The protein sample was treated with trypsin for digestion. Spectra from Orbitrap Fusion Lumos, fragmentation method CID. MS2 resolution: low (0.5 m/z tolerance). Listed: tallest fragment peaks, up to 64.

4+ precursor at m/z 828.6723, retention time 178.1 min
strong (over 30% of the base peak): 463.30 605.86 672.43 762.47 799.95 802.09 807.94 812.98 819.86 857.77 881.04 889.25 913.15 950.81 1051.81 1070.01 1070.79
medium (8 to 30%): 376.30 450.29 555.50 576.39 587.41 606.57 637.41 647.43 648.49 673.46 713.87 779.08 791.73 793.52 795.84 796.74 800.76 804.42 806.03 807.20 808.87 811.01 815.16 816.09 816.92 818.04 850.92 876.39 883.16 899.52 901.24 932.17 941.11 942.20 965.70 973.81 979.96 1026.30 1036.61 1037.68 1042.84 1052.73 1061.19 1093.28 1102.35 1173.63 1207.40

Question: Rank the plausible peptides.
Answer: [TMT6plex]-TLLDFGC[Carbamidomethyl]HPSLQDSEGDTPLHDAISK[TMT6plex] [99%]

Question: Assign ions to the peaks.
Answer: 376.30 -> y1, 450.29 -> y6++, 463.30 -> y2, 555.50 -> y8++, 576.39 -> y3, 587.41 -> b8++, 605.86 -> y9++, 647.43 -> y4, 648.49 -> y4 isotope, 672.43 -> b4, 673.46 -> b4 isotope, 762.47 -> y5, 799.95 -> y13++ or b12++, 812.98 -> y20+++, 857.77 -> y14++ or b13++, 881.04 -> y22+++, 889.25 -> b22+++, 899.52 -> y6, 901.24 -> b14++, 950.81 -> b24+++, 965.70 -> b15++, 1036.61 -> b7, 1037.68 -> b7 isotope, 1051.81 -> b17++, 1070.01 -> y18++, 1102.35 -> b18++, 1173.63 -> b8, 1207.40 -> b20++

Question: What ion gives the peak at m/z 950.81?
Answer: m/z 950.81 = b24+++; the first 24 residues (TLLDFGCHPSLQDSEGDTPLHDAI), charge 3+.

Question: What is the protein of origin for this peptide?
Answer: E3 ubiquitin-protein ligase MIB1 (Mib1, D3ZUV2), residues 548 to 573.

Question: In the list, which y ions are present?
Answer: y1, y2, y3, y4, y5, y6, y8, y9, y18, y20 and y22.